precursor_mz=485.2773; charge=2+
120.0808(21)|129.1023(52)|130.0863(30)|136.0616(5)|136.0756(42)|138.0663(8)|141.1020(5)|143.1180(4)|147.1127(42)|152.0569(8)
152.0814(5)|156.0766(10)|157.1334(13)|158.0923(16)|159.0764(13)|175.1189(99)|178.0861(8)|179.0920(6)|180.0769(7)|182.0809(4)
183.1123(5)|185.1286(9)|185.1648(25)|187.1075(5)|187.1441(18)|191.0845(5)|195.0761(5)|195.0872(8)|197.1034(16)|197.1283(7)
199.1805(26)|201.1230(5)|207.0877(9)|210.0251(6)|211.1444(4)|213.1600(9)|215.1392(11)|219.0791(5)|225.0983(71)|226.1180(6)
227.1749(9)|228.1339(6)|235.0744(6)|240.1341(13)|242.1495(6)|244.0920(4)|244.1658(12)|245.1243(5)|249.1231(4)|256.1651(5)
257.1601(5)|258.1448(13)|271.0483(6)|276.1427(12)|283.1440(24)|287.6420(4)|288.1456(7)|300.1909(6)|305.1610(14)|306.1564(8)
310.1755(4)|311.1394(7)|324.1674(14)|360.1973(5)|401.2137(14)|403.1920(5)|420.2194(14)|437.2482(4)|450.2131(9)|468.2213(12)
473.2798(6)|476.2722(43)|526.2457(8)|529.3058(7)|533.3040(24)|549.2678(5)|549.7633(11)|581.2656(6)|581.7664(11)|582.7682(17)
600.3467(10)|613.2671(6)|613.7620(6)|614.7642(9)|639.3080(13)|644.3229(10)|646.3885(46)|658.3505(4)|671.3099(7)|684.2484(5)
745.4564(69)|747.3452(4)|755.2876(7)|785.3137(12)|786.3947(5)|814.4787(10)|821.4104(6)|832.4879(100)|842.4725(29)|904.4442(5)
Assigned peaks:
| m/z | ion |
|---|---|
| 158.0923 | y1-NH3 |
| 175.1189 | y1 |
| 197.1034 | a2 |
| 207.0877 | b2-H2O |
| 225.0983 | b2 |
| 245.1243 | y2-NH3 |
| 300.1909 | SVL internal |
| 306.1564 | b3-H2O |
| 324.1674 | b3 |
| 403.1920 | y4-NH3 |
| 420.2194 | y4 |
| 437.2482 | b4 |
| 476.2722 | p-H2O^2 |
| 533.3040 | y5 |
| 646.3885 | y6 |
| 745.4564 | y7 |
| 814.4787 | y8-H2O |
| 832.4879 | y8 |
Plausible peptides:
1. HSVLLSASR: 0.99
Formula: C41H72N14O13 | Backbone bonds with an ion: 6 of 8 | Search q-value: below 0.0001 | Source protein: Wee1-like protein kinase (WEE1, P30291) | Observed mass: 968.540 Da | Residues whose order the peaks leave open: S6-S8

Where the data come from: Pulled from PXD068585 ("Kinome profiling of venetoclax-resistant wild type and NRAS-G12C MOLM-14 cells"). The specimen is from Homo sapiens. Experimental condition: strain: MOLM-14; material: cells; genotype: NRAS G12C; extract: multiplexed kinase inhibitor bead enrichment. Digest: trypsin. Recorded with HCD fragmentation (instrument: Q Exactive HF).